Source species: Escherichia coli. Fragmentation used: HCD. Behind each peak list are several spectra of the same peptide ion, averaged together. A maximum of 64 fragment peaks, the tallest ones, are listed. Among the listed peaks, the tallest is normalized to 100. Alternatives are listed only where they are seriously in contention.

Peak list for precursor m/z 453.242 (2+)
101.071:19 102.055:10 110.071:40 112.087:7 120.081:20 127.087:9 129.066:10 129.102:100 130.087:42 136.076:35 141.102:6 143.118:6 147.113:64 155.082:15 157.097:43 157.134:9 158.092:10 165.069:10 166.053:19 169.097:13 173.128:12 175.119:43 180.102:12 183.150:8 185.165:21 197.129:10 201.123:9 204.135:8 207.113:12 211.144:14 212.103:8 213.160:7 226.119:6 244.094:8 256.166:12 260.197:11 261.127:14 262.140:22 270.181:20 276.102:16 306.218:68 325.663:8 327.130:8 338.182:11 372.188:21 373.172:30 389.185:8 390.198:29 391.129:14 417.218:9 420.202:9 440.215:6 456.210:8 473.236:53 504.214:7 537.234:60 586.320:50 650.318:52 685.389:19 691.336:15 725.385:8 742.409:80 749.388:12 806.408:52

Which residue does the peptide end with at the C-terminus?
The residue is lysine (K).

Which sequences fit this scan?
#1 VGVIM(ox)QDK - confident, 99%

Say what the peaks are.
a2: 129.102
y7-CH4SO: 742.409
y1: 147.113
y4: 537.234
y4-CH4SO: 473.236
y7: 806.408
y5: 650.318
y5-CH4SO: 586.320
b2: 157.097
y1-NH3: 130.087
y3-NH3: 373.172
y3: 390.198
y2: 262.140
y3-H2O: 372.188
GVI internal: 270.181
imm(Q): 101.071
y6-CH4SO: 685.389
M(ox)QD internal: 391.129
b3: 256.166
y6: 749.388
GVIM(ox) internal: 417.218
IM(ox)Q internal: 389.185
y5++: 325.663
IM(ox)QD internal: 504.214

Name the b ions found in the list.
b2 and b3.

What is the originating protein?
Cell division coordinator CpoB (cpoB, P45955), residues 223 to 230.